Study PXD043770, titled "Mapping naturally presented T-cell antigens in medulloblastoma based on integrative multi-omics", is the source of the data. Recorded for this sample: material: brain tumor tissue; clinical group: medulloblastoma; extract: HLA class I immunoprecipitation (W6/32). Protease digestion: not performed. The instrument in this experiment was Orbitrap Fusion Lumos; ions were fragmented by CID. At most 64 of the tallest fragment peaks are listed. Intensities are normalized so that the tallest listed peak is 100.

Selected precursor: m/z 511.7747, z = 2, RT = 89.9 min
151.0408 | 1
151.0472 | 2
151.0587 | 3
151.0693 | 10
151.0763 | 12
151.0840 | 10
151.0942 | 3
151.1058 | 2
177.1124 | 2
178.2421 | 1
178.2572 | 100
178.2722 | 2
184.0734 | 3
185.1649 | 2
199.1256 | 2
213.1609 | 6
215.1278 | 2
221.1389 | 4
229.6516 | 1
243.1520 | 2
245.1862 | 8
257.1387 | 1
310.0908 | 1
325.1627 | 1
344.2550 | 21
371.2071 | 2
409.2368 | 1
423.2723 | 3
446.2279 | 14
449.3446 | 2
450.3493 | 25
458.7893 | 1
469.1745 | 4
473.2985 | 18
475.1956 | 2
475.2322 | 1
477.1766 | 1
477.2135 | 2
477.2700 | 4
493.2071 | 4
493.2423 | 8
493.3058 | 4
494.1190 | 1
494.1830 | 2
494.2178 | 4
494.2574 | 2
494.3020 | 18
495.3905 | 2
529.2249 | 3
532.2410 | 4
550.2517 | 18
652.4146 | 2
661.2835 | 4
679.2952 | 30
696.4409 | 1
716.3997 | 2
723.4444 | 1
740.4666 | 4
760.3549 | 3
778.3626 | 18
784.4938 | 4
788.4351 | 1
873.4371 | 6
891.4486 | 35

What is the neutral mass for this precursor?
1021.535 Da; that is (m/z − 1.00728) times 2.

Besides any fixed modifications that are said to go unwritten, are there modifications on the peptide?
The answer is no.

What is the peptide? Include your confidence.
SFDSLEVLL - 0.99

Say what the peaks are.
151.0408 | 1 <n/a>
151.0472 | 2 <n/a>
151.0587 | 3 <n/a>
151.0693 | 10 <n/a>
151.0763 | 12 <n/a>
151.0840 | 10 <n/a>
151.0942 | 3 <n/a>
151.1058 | 2 <n/a>
177.1124 | 2 <n/a>
178.2421 | 1 <n/a>
178.2572 | 100 <n/a>
178.2722 | 2 <n/a>
184.0734 | 3 <n/a>
185.1649 | 2 <n/a>
199.1256 | 2 <n/a>
213.1609 | 6 <n/a>
215.1278 | 2 <n/a>
221.1389 | 4 <n/a>
229.6516 | 1 <n/a>
243.1520 | 2 <n/a>
245.1862 | 8 <y(2)>
257.1387 | 1 <n/a>
310.0908 | 1 <n/a>
325.1627 | 1 <n/a>
344.2550 | 21 <y(3)>
371.2071 | 2 <n/a>
409.2368 | 1 <n/a>
423.2723 | 3 <n/a>
446.2279 | 14 <n/a>
449.3446 | 2 <n/a>
450.3493 | 25 <n/a>
458.7893 | 1 <n/a>
469.1745 | 4 <n/a>
473.2985 | 18 <y(4)>
475.1956 | 2 <n/a>
475.2322 | 1 <n/a>
477.1766 | 1 <n/a>
477.2135 | 2 <n/a>
477.2700 | 4 <n/a>
493.2071 | 4 <n/a>
493.2423 | 8 <n/a>
493.3058 | 4 <n/a>
494.1190 | 1 <n/a>
494.1830 | 2 <n/a>
494.2178 | 4 <n/a>
494.2574 | 2 <n/a>
494.3020 | 18 <n/a>
495.3905 | 2 <n/a>
529.2249 | 3 <n/a>
532.2410 | 4 <b(5)-H2O>
550.2517 | 18 <b(5)>
652.4146 | 2 <n/a>
661.2835 | 4 <b(6)-H2O>
679.2952 | 30 <b(6)>
696.4409 | 1 <n/a>
716.3997 | 2 <n/a>
723.4444 | 1 <n/a>
740.4666 | 4 <n/a>
760.3549 | 3 <b(7)-H2O>
778.3626 | 18 <b(7)>
784.4938 | 4 <n/a>
788.4351 | 1 <y(7)>
873.4371 | 6 <b(8)-H2O>
891.4486 | 35 <b(8)>

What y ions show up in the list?
y2, y3, y4 and y7.

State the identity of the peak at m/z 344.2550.
The identity of the m/z 344.2550 peak is y(3): the last 3 residues (VLL), charge 1+.

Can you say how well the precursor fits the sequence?
Taking 511.7739 as the calculated m/z, the error equals +1.6 ppm.

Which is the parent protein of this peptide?
Astrotactin-1 (ASTN1, O14525), residues 595 to 603.